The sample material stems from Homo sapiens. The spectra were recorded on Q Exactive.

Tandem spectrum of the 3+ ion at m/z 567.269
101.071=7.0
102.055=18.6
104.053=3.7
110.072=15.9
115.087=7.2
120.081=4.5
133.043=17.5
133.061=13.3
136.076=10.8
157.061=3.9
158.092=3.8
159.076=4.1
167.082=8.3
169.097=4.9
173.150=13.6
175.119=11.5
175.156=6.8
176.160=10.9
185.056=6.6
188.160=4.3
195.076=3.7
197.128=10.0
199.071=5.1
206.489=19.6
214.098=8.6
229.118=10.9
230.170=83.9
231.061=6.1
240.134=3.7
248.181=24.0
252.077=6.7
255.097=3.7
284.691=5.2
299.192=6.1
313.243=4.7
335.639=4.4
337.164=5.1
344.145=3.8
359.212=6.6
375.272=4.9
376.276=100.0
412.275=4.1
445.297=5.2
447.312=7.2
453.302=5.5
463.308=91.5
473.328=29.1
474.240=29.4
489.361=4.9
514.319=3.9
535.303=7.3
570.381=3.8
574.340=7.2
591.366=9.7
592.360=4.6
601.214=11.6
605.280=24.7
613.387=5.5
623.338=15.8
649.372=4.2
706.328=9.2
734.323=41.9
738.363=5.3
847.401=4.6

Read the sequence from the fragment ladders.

With a charge of 3+, the precursor at m/z 567.269 amounts to 1698.785 Da as a neutral molecule.

y ladder from the C-terminus, baseline water + proton = 19.018:
y1 376.276: +357.258 = K(+229.16)
y2 463.308: +87.032 = S
y3 623.338: +160.030 = C(+57.02)
y4 738.363: +115.025 = D
End of the y ladder to MH+: 961.43 = an open gap

With a proton (1.007) as the starting point, the b ladder from the N-terminus reads:
b1 359.212: +358.205 = E with the terminal +229.16
b2 474.240: +115.028 = D
b3 605.280: +131.040 = M
b4 734.323: +129.043 = E
b5 847.401: +113.078 = L/I

Given the precursor mass, the b ion at 847.401 and the y ion at 738.363 break bonds that are 115.04 apart: D

The peptide in the match is [TMT6plex]-EDMELDDC[Carbamidomethyl]SK[TMT6plex], at 1698.785 Da by calculation. The steps do not tell L from I, so the letters chosen there are not shown by the ladders.

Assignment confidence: secure, 99%
Ions assigned:
* 376.276 = y1
* 463.308 = y2
* 230.170 = intact tag
* 734.323 = b4
* 474.240 = b2
* 605.280 = b3
* 102.055 = immonium E
* 133.043 = immonium C(cam)
* 623.338 = y3
* 706.328 = a4
* 359.212 = b1
* 738.363 = y4
* 445.297 = y2-H2O
* 847.401 = b5
* 344.145 = internal LDD
* 104.053 = immonium M